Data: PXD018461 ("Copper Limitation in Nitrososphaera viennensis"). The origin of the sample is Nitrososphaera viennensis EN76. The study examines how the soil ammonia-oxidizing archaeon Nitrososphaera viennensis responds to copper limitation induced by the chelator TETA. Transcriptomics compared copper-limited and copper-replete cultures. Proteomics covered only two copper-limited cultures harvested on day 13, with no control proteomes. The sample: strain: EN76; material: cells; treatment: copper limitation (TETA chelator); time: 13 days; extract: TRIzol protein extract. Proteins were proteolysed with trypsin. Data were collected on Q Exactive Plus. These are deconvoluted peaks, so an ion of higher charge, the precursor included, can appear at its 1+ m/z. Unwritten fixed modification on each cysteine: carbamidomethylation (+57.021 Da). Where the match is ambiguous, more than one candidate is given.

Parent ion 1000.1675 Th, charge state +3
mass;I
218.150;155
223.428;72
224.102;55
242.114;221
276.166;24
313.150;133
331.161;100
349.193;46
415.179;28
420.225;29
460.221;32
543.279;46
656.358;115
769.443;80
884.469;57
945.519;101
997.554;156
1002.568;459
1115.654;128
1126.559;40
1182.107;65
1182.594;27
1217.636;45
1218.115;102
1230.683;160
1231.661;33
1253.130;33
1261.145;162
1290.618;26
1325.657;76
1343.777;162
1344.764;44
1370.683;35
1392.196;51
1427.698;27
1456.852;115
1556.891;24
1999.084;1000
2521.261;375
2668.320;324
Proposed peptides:
- GTTAFSALMDDFRANVAQNRDALLAMAK, probability 0.90
Chemical formula: C128H208N38O41S2
Explained intensity: 39%
Bonds covered: 8 of 27
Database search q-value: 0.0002
Protein: Uncharacterized protein (NVIE_027770, A0A060HKL0)
Location: 2-29
Species: Nitrososphaera viennensis
Precursor neutral mass: 2997.481 Da
Order not shown by the fragments: G1-A4, L8-A17, Q18-L24, A27-K28
Marked peaks: y2 +AK = 218.150; y3 +M = 349.193; y4 +A = 420.225; y11 = 1230.683; y21²⁺ = 1182.107; y22²⁺ +A = 1217.636; y23 +S = 2521.261; y23²⁺ = 1261.145; y24 +F = 2668.320; b4 = 331.161; b25²⁺ = 1325.657; b3-H2O = 242.114; b4-H2O = 313.150; b5-H2O = 460.221